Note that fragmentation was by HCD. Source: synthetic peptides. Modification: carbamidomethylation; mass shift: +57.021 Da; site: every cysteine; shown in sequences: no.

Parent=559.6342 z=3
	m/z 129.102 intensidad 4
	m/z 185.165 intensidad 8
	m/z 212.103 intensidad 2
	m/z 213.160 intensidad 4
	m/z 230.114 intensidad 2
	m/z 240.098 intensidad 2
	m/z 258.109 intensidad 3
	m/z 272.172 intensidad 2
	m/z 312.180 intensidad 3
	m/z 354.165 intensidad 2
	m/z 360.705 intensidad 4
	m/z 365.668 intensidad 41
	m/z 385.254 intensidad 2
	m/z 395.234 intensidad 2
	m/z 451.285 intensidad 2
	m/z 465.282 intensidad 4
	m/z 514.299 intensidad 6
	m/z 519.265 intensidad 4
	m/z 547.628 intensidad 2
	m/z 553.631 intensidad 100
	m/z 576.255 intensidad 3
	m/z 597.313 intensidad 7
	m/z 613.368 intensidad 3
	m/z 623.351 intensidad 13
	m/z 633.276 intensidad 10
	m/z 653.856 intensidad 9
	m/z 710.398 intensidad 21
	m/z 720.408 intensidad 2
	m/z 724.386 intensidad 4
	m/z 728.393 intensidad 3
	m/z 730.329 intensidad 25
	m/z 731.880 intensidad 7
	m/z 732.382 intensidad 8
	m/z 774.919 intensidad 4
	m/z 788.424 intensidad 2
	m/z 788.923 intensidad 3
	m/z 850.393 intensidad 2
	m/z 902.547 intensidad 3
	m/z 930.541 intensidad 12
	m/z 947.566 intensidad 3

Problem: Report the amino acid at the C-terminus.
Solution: Arginine (R).

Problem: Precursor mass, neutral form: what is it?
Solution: 1675.881 Da, found by subtracting 1.00728 from the m/z and multiplying the difference by 3.

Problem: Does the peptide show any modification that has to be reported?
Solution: No modification to report.

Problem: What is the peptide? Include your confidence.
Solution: QELLRPPLPGGSCPR
Estimated confidence: 99%

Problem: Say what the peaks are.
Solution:
y(2): 272.172
y(5): 576.255
y(6): 633.276
y(7): 730.329
y(7)^2: 365.668
y(10)^2: 519.265
y(11)^2: 597.313
y(12)^2: 653.856
y(13)^2: 710.398
y(14)^2: 774.919
b(2): 258.109
b(8): 947.566
b(12)^2: 623.351
b(2)-18: 240.098
b(3)-17: 354.165
b(5)-17^2: 312.180
b(6)-17: 720.408
b(6)-17^2: 360.705
b(8)-17: 930.541
b(8)-18^2: 465.282
b(9)-17^2: 514.299
a(2): 230.114
precursor-18^3: 553.631
internal PGG: 212.103

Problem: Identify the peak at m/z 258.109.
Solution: m/z 258.109 is assigned as b(2), that is, the first 2 residues (QE), charge 1+.

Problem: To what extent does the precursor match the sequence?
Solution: From the calculated m/z, 559.6349, an error of -1.2 ppm follows.

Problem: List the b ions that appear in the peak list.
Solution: b2, b8 and b12.

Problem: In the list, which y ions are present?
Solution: y2, y5, y6, y7, y10, y11, y12, y13 and y14.